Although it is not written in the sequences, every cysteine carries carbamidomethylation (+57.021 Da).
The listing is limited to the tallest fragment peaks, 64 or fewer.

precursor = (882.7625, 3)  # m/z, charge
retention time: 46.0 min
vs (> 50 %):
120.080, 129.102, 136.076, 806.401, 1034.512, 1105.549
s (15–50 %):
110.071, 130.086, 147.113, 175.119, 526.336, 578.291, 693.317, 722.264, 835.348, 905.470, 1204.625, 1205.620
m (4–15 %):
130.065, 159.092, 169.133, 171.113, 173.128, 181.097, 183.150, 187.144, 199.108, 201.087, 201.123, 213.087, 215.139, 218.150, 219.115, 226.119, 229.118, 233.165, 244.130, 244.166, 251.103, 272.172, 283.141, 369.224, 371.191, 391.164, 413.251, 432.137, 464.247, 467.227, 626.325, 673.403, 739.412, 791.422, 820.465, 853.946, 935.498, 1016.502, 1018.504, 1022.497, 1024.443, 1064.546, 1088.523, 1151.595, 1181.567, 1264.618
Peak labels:
m/z 120.080: F immonium
m/z 171.113: b2
m/z 175.119: y1
m/z 201.087: int. AE
m/z 201.123: int. EV-CO
m/z 229.118: int. EV
m/z 391.164: int. GSM(ox)V
m/z 413.251: b4
m/z 464.247: y4
m/z 526.336: b5
m/z 578.291: y5
m/z 673.403: b6
m/z 693.317: y6
m/z 806.401: y7
m/z 820.465: b7
m/z 905.470: y8
m/z 935.498: b8
m/z 1016.502: y9-H2O
m/z 1034.512: y9
m/z 1064.546: b9
m/z 1088.523: y10-NH3
m/z 1105.549: y10
m/z 1181.567: y21²⁺
m/z 1204.625: y11
m/z 1205.620: y11+i
Sequence: IGNKLFFDESGSM(ox)VAEVIDNTTSR (prob. 0.99)
Modifications: oxidation on M13
Formula: C113H180N30O41S
Theoretical neutral mass: 2645.2643 Da
Share of listed intensity explained: 51%

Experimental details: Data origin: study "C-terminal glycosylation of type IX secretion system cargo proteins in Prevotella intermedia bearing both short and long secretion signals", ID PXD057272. Species: Prevotella intermedia ATCC 25611 = DSM 20706. Sample details: strain: ATCC 25611; medium: brain-heart infusion and tryptic soy broth with hemin, vitamin K and cysteine; time: 24 h growth. Proteins were cut into peptides with trypsin. Source instrument: Orbitrap Fusion Lumos.